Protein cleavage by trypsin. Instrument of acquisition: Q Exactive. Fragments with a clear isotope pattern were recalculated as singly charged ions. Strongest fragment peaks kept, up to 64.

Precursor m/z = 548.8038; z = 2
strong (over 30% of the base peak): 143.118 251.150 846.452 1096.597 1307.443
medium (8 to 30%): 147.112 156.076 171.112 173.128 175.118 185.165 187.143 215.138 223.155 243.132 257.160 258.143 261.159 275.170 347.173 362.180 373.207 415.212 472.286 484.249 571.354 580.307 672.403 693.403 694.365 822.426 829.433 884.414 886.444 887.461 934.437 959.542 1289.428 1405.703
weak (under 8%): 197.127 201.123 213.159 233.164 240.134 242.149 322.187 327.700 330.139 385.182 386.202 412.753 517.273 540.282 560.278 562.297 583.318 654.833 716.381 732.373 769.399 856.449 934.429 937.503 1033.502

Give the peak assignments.
147.11,y1 +K
275.17,y2 +Q
846.45,y7
959.54,y8 +L
251.15,b2 +HL
580.31,b5 +ESL
822.43,b7 +LE
257.16,y2-H2O
258.14,y2-NH3
386.20,y3-H2O
829.43,y7-NH3
362.18,b3-H2O
562.30,b5-H2O
223.16,a2
1096.60,parent

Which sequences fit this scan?
HLESLLEQK (99%)

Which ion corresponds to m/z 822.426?
The peak at m/z 822.426 comes from b7, that is, the first 7 residues (HLESLLE), charge 1+.